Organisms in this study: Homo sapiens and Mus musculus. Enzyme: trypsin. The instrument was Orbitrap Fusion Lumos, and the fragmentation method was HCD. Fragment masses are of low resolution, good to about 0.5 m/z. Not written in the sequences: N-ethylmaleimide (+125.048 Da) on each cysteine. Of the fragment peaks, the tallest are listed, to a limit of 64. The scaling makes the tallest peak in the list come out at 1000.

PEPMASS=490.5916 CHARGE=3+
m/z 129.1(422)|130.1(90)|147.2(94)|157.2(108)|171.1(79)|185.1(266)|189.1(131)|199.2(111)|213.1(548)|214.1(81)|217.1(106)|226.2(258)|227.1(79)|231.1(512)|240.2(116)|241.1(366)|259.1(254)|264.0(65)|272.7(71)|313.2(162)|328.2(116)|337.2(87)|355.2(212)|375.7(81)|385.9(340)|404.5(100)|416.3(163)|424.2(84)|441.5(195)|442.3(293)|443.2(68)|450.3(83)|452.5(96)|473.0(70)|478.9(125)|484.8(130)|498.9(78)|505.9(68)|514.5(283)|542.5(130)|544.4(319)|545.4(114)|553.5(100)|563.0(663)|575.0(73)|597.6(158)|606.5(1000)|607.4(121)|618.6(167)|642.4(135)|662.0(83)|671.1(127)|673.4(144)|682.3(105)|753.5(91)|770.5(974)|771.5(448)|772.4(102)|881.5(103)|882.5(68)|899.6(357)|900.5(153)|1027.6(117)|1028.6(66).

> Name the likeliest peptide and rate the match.
(+42.01)-SESPKEPEQLRK, 90%

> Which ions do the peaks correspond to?
129.1 is y_1-H2O | 147.2 is y_1 | 231.1 is a_2 | 241.1 is b_2-H2O | 259.1 is b_2 | 272.7 is y_4++ | 328.2 is b_3-H2O | 337.2 is y_5++ or y_8-H2O+++ | 375.7 is y_9+++ | 385.9 is y_6++ | 416.3 is y_3 | 443.2 is b_4 | 450.3 is y_7++ | 484.8 is parent-H2O+++ | 514.5 is y_8++ | 544.4 is y_4 | 545.4 is y_4 isotope | 563.0 is y_9++ | 606.5 is y_10++ | 671.1 is y_11++ | 673.4 is y_5 | 682.3 is b_6-H2O | 753.5 is y_6-NH3 | 770.5 is y_6 | 771.5 is y_6 isotope | 881.5 is y_7-H2O | 899.6 is y_7 | 900.5 is y_7 isotope | 1027.6 is y_8 | 1028.6 is y_8 isotope

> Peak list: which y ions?
y1, y3, y4, y5, y6, y7, y8, y9, y10 and y11.

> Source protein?
Heterogeneous nuclear ribonucleoprotein A1 (HNRNPA1, P09651, Homo sapiens), residues 4 to 15 (not unique: other genes encoding it, 2).

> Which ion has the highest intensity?
m/z: 606.5 | Ion: y_10++ | Description: the last 10 residues (SPKEPEQLRK), charge 2+

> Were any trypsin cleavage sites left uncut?
2, after K5 and R11.